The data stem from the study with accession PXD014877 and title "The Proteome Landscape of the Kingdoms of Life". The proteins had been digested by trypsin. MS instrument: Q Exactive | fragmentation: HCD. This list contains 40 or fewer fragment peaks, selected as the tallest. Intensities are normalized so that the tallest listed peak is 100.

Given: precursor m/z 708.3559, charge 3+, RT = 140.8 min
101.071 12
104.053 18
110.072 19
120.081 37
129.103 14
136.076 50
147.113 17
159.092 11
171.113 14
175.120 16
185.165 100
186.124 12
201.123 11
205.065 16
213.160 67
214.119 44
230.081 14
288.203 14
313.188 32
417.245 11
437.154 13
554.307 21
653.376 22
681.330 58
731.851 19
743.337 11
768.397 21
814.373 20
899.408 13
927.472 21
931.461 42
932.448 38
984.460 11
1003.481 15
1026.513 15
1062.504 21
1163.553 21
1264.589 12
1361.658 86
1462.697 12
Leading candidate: VIIGM(+15.99)MTPTTMYDVHELR
Confidence: uncertain, 50%
Other candidates: VIIGMM(+15.99)TPTTMYDVHELR, uncertain, 40%
Measured neutral mass: 2122.046 Da
Interpreted peaks, taking the likeliest candidate:
mz,ion
104.05,immonium M
110.07,immonium H
136.08,immonium Y
171.11,int IG
175.12,y(1)
185.17,a(2)
205.07,int GM(+15.99)
213.16,b(2)
288.20,y(2)
417.25,y(3)
437.15,int GM(+15.99)MT
554.31,y(4)
653.38,y(5)
681.33,y(11) 2+
731.85,y(12) 2+
768.40,y(6)
899.41,y(15) 2+
931.46,y(7)
1003.48,y(17)-H2O 2+
1062.50,y(8)
1163.55,y(9)
1264.59,y(10)
1361.66,y(11)
1462.70,y(12)